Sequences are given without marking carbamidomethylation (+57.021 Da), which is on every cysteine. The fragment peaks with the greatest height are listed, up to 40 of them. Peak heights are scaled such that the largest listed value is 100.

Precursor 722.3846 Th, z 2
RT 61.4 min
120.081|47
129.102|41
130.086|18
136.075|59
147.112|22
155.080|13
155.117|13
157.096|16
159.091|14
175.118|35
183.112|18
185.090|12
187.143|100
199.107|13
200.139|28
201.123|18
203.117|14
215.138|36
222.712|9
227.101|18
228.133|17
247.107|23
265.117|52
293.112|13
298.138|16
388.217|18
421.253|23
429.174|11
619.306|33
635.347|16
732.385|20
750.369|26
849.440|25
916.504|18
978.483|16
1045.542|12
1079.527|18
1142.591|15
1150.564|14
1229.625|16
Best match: TISPEALLTQQDK
Confidence in the match: 0.99
Modified residues: none
Error: -4.9 ppm
Bonds covered: 7 of 12
Species: Mus musculus
Assigned peaks: 129.102: y1-H2O | 130.086: y1-NH3 | 147.112: y1 | 187.143: a2 | 215.138: b2 | 298.138: internal PEA | 619.306: y5 | 732.385: y6 | 916.504: y8 | 1045.542: y9 | 1142.591: y10 | 1229.625: y11

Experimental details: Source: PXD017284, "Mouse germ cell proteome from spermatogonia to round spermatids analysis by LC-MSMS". Sample organism: Mus musculus. Lysis in urea/thiourea/SDS buffer, DTT reduction, IAM alkylation, trypsin digestion; high-pH reversed-phase fractionation into five fractions; Ultimate 3000 nanoLC with Q Exactive HF data-dependent MS/MS. Recorded for this sample: material: male germ cells; fraction: fraction 2. Proteins were proteolysed with trypsin. Instrument = Q Exactive HF; fragmentation = HCD.